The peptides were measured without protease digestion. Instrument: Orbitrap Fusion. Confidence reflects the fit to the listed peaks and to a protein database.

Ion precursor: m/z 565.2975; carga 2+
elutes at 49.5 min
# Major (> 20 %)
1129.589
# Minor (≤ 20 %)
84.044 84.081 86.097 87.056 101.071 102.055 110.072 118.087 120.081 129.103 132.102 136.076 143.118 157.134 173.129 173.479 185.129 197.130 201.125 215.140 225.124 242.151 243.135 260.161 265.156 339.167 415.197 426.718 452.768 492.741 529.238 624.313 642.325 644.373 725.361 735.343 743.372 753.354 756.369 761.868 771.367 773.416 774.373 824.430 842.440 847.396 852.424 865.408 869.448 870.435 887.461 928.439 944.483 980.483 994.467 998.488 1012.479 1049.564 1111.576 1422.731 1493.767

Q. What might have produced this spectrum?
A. ELNEREVQL (99%)

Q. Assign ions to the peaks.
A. 84.044 is imm E-H2O; 86.097 is imm L/I; 87.056 is imm N; 101.071 is imm Q; 102.055 is a1; 132.102 is y1; 215.140 is a2; 225.124 is b2-H2O; 242.151 is y2-H2O; 243.135 is b2; 260.161 is y2; 339.167 is b3-H2O; 415.197 is int ERE; 426.718 is b7-H2O²⁺; 529.238 is int NERE; 624.313 is b5-H2O; 642.325 is b5; 644.373 is y5; 743.372 is a6; 753.354 is b6-H2O; 771.367 is b6; 773.416 is y6; 842.440 is a7; 852.424 is b7-H2O; 869.448 is y7-H2O; 870.435 is b7; 887.461 is y7; 980.483 is b8-H2O; 998.488 is b8; 1129.589 is p

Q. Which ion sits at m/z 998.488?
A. Peak m/z 998.488 -> b8: the first 8 residues (ELNEREVQ), charge 1+.

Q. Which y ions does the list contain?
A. y1, y2, y5, y6 and y7.

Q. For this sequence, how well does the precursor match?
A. Theoretical m/z 565.2960; mass error +2.6 ppm.